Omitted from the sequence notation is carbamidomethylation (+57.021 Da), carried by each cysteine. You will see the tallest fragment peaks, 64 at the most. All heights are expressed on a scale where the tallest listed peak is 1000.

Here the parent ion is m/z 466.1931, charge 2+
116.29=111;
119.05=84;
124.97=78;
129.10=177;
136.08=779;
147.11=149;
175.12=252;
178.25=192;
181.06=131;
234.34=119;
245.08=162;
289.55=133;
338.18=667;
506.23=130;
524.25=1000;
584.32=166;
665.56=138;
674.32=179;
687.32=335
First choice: EDYGEYR
Certainty: 0.98
Modified residues: none
Theoretical neutral mass: 930.3719 Da
Mass error: -0.3 ppm
Order not shown by the fragments: E1-D2, G4-E5
Marked peaks: [(175.12, "y1"), (338.18, "y2"), (524.25, "y4"), (687.32, "y5"), (245.08, "b2"), (136.08, "imm. Y")]

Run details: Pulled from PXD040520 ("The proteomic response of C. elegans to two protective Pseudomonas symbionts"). Sampled organism(s): Caenorhabditis elegans. The sample: material: whole body; genotype: wild type; treatment: Escherichia coli OP50 (control); time: 12 h post L4 (young adult); medium: peptone-free medium plates. Protease: trypsin. Peptides were fragmented with HCD and the spectra were recorded on Orbitrap Fusion Lumos.